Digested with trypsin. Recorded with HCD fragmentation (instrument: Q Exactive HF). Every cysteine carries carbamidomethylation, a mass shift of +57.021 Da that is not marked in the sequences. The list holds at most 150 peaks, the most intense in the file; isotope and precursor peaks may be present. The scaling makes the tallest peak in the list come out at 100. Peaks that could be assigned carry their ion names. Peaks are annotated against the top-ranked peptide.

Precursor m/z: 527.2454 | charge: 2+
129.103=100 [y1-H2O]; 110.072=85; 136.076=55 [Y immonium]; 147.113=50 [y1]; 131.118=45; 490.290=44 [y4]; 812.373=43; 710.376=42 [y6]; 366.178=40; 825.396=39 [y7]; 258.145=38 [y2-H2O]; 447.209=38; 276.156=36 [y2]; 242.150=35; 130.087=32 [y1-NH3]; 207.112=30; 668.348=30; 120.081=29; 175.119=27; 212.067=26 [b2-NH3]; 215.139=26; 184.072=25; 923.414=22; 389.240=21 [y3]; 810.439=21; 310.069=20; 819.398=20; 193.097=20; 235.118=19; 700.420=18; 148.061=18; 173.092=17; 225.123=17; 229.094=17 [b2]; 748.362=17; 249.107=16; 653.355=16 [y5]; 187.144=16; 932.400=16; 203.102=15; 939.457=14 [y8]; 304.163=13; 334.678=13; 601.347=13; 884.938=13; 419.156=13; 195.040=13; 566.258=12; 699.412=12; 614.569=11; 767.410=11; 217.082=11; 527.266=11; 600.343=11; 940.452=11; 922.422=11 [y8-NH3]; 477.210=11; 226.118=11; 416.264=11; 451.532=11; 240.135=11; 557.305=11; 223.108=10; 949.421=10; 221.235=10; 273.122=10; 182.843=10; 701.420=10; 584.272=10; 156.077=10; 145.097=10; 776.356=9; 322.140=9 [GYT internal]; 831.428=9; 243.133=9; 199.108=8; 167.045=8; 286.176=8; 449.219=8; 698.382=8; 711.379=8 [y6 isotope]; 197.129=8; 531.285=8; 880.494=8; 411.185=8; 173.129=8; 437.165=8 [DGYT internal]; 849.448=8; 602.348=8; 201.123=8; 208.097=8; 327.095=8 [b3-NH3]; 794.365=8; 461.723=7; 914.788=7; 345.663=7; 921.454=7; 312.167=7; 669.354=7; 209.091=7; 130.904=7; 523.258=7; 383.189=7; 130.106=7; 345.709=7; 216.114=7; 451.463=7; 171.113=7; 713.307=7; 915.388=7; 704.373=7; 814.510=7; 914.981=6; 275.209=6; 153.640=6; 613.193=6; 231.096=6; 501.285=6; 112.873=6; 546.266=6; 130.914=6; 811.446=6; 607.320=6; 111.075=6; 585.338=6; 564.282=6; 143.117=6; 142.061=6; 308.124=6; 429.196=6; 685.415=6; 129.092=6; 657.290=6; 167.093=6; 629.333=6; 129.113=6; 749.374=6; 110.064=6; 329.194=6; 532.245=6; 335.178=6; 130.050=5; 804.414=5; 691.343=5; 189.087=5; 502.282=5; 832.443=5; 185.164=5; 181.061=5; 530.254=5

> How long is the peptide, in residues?
A total of 9 residues.

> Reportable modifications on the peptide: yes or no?
No, none to report.

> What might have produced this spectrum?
{"NNDGYTIEK": 0.99}

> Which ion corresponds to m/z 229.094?
For m/z 229.094, the assignment is b2: the first 2 residues (NN), charge 1+.

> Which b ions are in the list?
b2.

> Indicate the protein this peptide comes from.
Pyruvate decarboxylase isozyme 3 (PDC6, P26263), residues 470 to 478 (shared; other genes: 1).